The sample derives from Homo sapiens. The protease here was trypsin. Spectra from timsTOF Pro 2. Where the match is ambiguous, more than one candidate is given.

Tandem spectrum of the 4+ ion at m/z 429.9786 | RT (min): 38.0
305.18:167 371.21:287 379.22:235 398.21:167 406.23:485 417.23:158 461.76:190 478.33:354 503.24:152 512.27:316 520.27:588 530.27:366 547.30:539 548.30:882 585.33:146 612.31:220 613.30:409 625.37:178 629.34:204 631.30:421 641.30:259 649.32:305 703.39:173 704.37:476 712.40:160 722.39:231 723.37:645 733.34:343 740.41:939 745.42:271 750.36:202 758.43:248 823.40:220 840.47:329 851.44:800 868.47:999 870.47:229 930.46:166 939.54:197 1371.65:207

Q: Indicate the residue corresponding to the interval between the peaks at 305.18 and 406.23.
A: Taking the difference yields 101.05, in agreement with threonine (T), residue mass 101.05.

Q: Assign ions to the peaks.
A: 305.18 y3 +TGK | 406.23 y4 +T | 520.27 y5 +N | 649.32 y6 +E | 750.36 y7 +T | 530.27 y14+++ | 625.37 b5 | 740.41 b6 +D | 868.47 b7 +Q | 503.24 y5-NH3 | 631.30 y6-H2O | 733.34 y7-NH3 | 722.39 b6-H2O | 723.37 b6-NH3 | 851.44 b7-NH3 | 840.47 a7

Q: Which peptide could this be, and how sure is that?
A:
1. KVLHFDQVTENTTGK (confidence 0.99)

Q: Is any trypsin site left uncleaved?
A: The chain stayed uncut after K1, which makes 1.

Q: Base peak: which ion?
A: m/z 868.47 is labelled b7, which refers to the first 7 residues (KVLHFDQ), charge 1+.